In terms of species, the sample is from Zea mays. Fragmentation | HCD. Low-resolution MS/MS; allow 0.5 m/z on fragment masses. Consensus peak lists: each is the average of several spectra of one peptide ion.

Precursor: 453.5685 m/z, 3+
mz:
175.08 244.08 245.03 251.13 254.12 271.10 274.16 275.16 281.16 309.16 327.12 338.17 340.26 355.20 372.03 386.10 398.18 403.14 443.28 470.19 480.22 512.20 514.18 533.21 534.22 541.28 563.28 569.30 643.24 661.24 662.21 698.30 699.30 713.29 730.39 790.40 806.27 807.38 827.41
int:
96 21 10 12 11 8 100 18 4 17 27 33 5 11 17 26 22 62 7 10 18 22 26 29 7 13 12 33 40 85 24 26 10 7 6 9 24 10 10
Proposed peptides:
- KVVAGGGEEEEVR (0.99)
Modifications: none; Calculated monoisotopic mass: 1357.6838 Da; Backbone bonds with an ion: 9 of 12; Residues the ladder does not order: K1-V3
Interpreted peaks:
175.08,y1
274.16,y2
403.14,y3
661.24,y5
790.40,y6
327.12,b3
398.18,b4
512.20,b6
569.30,b7
698.30,b8
827.41,b9
386.10,y3-NH3
514.18,y4-H2O
643.24,y5-H2O
309.16,b3-H2O
470.19,b10-NH3^2+ or b10-H2O^2+
662.21,y5 M+1
699.30,b8 M+1